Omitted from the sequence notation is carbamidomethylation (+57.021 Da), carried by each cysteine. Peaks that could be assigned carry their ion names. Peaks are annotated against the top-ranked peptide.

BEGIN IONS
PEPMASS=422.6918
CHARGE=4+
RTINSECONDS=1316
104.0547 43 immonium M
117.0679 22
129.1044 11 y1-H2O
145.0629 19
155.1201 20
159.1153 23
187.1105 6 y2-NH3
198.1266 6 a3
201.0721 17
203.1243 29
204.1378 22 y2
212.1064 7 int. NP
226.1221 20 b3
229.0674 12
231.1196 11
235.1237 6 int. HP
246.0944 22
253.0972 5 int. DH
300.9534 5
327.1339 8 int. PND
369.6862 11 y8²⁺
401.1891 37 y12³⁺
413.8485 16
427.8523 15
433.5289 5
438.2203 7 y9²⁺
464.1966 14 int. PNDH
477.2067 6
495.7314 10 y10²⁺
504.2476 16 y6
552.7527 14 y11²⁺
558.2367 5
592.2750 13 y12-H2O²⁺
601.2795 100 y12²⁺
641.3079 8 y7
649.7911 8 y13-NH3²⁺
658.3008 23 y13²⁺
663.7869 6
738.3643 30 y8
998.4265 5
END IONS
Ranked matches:
- GS[-18.0106]VM[+15.9949]NPNDHPHGGGEGK - 0.70

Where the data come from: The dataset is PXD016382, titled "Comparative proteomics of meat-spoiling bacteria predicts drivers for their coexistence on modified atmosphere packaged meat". Recorded for this sample: material: bacterial cells; medium: meat simulation medium; time: exponential growth phase. Proteins were proteolysed with trypsin. The spectra come from Q Exactive HF-X, and fragmentation was by HCD.